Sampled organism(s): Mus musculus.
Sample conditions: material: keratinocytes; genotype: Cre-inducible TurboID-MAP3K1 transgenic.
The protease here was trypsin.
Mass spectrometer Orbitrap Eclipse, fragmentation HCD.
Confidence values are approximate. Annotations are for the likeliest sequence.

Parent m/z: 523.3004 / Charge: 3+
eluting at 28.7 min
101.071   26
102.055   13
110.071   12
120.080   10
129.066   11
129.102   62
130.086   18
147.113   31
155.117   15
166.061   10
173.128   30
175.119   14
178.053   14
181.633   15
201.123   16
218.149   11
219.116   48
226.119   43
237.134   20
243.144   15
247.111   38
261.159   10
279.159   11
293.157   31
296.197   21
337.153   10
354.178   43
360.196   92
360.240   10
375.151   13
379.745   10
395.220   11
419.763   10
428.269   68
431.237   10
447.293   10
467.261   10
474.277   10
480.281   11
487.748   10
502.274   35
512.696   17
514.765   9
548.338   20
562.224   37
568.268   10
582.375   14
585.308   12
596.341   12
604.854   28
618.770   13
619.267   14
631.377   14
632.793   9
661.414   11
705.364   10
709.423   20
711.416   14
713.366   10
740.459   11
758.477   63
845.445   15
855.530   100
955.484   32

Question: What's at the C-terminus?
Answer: K, lysine.

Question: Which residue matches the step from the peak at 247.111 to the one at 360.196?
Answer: It works out to 113.085, which fits leucine or isoleucine (L/I) (residue mass 113.084).

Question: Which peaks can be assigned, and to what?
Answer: y1 +K = 147.113, y4 +ATK = 447.293, y5 +T = 548.338, y7 +PL = 758.477, y7++ = 379.745, y8 +P = 855.530, y8++ = 428.269, y11++ +PQQ = 604.854, b2 +M(+15.99)V = 247.111, b3 +I = 360.196, b5 +PQ = 585.308, b6 +Q = 713.366, y1-H2O = 129.102, y1-NH3 = 130.086, y11-NH3++ = 596.341, b3-CH4SO = 296.197, a2 = 219.116, int PQ = 226.119, int PQQ = 354.178, int IPQQ = 467.261, int PPLTA = 480.281, imm Q = 101.071

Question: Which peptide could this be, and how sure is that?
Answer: M(+15.99)VIPQQPPLTATKK
Estimated probability: 0.99
Close rivals: none

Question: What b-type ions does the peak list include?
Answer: b2, b3, b5 and b6.